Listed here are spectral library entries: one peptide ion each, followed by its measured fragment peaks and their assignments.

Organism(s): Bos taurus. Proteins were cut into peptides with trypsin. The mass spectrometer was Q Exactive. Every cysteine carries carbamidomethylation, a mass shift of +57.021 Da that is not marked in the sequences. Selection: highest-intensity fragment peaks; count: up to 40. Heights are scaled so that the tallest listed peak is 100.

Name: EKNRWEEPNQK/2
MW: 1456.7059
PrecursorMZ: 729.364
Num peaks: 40
129.10 27 y1-H2O
130.09 8 y1-NH3
147.11 18 y1
178.05 7
204.14 17
210.03 100
212.02 12
217.14 35
240.14 10 b2-H2O
245.13 10
257.16 7 y2-H2O
258.15 15 b2
275.17 11 y2
302.31 33
308.07 20
335.15 14
340.16 9 int. PNQ
395.68 28
469.24 10 y4-NH3
486.27 58 y4
510.22 7
518.23 23
518.73 27
528.29 8 b4
600.79 8 y9(2+)
615.31 10 y5
617.28 11
674.34 12
704.38 7
720.36 15 prec-H2O(2+)
720.85 23 prec-NH3(2+)
790.35 28
832.33 9
843.41 27 b6
944.46 8 a7
954.45 9 b7-H2O
972.46 76 b7
1183.55 21 b9
1311.61 9 b10
1312.61 9 b10 M+1
Conf.: confident, 99%